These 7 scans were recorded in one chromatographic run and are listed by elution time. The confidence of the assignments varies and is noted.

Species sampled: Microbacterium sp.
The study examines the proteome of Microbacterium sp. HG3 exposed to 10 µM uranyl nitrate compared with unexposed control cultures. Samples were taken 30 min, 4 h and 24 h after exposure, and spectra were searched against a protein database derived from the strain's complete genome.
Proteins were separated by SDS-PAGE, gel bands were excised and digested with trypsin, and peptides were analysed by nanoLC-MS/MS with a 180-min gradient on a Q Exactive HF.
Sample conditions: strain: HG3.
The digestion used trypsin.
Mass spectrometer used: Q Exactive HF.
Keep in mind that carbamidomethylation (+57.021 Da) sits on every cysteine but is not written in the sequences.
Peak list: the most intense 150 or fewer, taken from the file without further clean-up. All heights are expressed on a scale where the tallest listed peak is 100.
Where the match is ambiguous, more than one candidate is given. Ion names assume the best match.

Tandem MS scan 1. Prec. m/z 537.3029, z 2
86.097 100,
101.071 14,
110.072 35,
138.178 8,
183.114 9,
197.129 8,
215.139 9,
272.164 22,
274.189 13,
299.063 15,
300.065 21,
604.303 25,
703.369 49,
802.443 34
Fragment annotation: 604.303 = y5; 703.369 = y6 +V; 802.443 = y7 +V; 272.164 = b3 +TGI; 86.097 = imm L/I; 101.071 = imm Q
Peptide: TGIVVQDVSR, fairly high
Mods: none
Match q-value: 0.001
Observed mass: 1072.591 Da

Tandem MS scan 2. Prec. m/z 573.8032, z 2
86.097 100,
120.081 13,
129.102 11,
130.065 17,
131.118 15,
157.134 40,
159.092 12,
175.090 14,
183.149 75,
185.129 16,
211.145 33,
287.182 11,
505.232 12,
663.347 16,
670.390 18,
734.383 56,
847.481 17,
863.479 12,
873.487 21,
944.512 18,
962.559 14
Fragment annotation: 663.347 = y5; 734.383 = y6 +A; 847.481 = y7 +L; 944.512 = y8 +P; 670.390 = y6-CH4SO; 175.090 = a2; 157.134 = int LA-CO; 183.149 = int PL-CO; 185.129 = int LA; 211.145 = int PL; 86.097 = imm L/I
Peptide: MAPLALEM[+15.9949]VR, fairly high
Mods: oxidation on M8
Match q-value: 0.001
Observed mass: 1145.592 Da

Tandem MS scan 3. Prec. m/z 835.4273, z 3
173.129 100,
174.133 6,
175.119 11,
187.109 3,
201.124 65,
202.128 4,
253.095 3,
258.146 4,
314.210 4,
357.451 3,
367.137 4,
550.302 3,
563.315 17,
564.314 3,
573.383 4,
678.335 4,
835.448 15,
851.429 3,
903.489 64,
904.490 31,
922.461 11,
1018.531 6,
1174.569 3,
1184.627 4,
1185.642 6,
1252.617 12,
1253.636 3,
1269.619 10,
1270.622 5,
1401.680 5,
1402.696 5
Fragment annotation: 175.119 = y1 +R; 563.315 = y5; 903.489 = y8 +PKD; 1269.619 = y12; 201.124 = b2 +TV; 314.210 = b3 +L; 173.129 = a2; 253.095 = int HD; 258.146 = int SGL; 367.137 = int GGHD; 174.133 = a2 iso1; 202.128 = b2 iso1; 564.314 = y5 iso1; 904.490 = y8 iso1; 1270.622 = y12 iso1
Peptide: TVLDSGLLHDAIGGHDPKDSTSLR, fairly high
Mods: none
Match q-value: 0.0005
Protein match: Glutamyl-tRNA(Gln) amidotransferase subunit A (gatA, A0AAD3X4W2)
Observed mass: 2503.260 Da

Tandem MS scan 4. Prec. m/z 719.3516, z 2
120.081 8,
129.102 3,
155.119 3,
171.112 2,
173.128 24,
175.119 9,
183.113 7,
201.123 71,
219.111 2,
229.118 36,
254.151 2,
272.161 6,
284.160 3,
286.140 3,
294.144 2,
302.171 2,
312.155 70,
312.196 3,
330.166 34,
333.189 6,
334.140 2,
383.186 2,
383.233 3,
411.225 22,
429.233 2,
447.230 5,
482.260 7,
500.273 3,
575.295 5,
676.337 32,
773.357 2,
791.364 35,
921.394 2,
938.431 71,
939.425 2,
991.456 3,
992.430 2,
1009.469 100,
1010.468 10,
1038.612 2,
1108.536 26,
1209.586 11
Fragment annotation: 175.119 = y1 +R; 333.189 = y3 +GT; 447.230 = y4 +N; 575.295 = y5 +Q; 676.337 = y6 +T; 791.364 = y7 +D; 938.431 = y8 +F; 1009.469 = y9 +A; 1108.536 = y10 +V; 1209.586 = y11 +T; 229.118 = b2 +DL; 330.166 = b3 +T; 429.233 = b4 +V; 500.273 = b5 +A; 773.357 = y7-H2O; 312.155 = b3-H2O; 411.225 = b4-H2O; 482.260 = b5-H2O; 201.123 = a2; 302.171 = a3; 171.112 = int VA; 219.111 = int AF; 254.151 = int TVA-H2O; 272.161 = int TVA; 334.140 = int AFD; 120.081 = imm F; 1010.468 = y9 iso1
Peptide: DLTVAFDTQNGTR, high
Mods: none
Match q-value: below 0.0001
Protein match: ABC transporter ATP-binding protein (MLI01_17740, A0A4Y4B7W5)
Observed mass: 1436.689 Da

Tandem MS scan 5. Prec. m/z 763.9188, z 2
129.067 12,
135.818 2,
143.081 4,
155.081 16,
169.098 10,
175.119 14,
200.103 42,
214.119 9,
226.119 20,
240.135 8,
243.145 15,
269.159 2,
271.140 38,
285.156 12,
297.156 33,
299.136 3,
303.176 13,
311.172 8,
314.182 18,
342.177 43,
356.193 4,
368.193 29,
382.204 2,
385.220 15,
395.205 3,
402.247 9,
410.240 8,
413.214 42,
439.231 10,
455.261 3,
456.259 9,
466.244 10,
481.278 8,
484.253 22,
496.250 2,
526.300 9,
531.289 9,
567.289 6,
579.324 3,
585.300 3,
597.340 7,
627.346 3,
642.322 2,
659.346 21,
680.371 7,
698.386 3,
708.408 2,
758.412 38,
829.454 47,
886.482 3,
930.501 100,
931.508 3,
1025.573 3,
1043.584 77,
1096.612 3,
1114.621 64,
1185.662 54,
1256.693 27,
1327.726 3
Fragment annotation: 175.119 = y1 +R; 303.176 = y2 +Q; 402.247 = y3 +V; 531.289 = y4 +E; 659.346 = y5 +Q; 758.412 = y6 +V; 829.454 = y7 +A; 930.501 = y8 +T; 1043.584 = y9 +L; 1114.621 = y10 +A; 1185.662 = y11 +A; 1256.693 = y12 +A; 1327.726 = y13 +A; 129.067 = b2 +GA; 200.103 = b3 +A; 271.140 = b4 +A; 342.177 = b5 +A; 413.214 = b6 +A; 484.253 = b7 +A; 597.340 = b8 +L; 698.386 = b9 +T; 385.220 = y3-NH3; 642.322 = y5-NH3; 1025.573 = y9-H2O; 1096.612 = y10-H2O; 395.205 = b6-H2O; 466.244 = b7-H2O; 579.324 = b8-H2O; 680.371 = b9-H2O; 243.145 = a4; 314.182 = a5; 456.259 = a7; 143.081 = int AA; 214.119 = int AAA; 285.156 = int AAAA; 931.508 = y8 iso1
Peptide: GAAAAAALTAVQEVQR, high
Mods: none
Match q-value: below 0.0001
Protein match: Cell division ATP-binding protein FtsE (ftsE, A0A4Y4B7T2)
Observed mass: 1525.823 Da

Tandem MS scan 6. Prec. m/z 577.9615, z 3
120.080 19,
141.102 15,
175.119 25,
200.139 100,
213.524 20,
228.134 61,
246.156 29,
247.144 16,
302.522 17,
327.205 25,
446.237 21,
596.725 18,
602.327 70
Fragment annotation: 175.119 = y1 +R; 246.156 = y2 +A; 446.237 = y4 +AE; 602.327 = y6 +GV; 228.134 = b2 +NI; 327.205 = b3 +V; 200.139 = a2; 247.144 = int VF; 120.080 = imm F
Peptide: NIVFVNDADAAGVAEAR, fairly high
Mods: none
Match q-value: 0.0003
Observed mass: 1730.863 Da

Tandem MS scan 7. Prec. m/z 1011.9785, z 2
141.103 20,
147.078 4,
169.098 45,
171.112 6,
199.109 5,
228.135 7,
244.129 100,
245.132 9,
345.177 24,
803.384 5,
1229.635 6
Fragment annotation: 147.078 = y2 +AG; 244.129 = y3 +P; 345.177 = y4 +T; 228.135 = b3 +GAV; 141.103 = int PA-CO; 169.098 = int PA; 171.112 = int AV; 199.109 = int TP; 245.132 = y3 iso1
Peptide: GAVYNSVWEMDIAEITPAG, low
Observed mass: 2021.942 Da